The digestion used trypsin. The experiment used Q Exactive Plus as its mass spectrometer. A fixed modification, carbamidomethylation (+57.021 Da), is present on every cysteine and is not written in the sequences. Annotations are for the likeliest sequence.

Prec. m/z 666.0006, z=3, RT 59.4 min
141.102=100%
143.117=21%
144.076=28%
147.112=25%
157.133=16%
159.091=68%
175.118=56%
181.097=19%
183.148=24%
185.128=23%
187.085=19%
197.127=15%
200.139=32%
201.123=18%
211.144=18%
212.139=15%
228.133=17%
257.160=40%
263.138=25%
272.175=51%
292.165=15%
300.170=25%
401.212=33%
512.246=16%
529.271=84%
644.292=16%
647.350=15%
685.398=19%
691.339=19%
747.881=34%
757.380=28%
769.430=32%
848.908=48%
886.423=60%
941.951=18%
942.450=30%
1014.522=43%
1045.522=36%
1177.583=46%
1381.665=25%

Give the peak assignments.
imm(W) 159.091, y1 175.118, a2 272.175, int YK 292.165, b2 300.170, y3 401.212, y4-NH3 512.246, y4 529.271, y5 644.292, y11^2 691.339, y12^2 747.881, y6 757.380, y14^2 848.908, y7 886.423, y15^2 941.951, y15^2 13C 942.450, y8 1014.522, y9 1177.583, y11 1381.665

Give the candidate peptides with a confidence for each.
IWSDLGFYKELDQPER, probability 99%

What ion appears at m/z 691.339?
m/z 691.339 is due to y11^2, that is, the last 11 residues (GFYKELDQPER), charge 2+.

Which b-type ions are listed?
b2.

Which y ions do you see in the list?
y1, y3, y4, y5, y6, y7, y8, y9, y11, y12, y14 and y15.

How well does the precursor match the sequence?
Expected m/z 665.9985; deviation +3.1 ppm.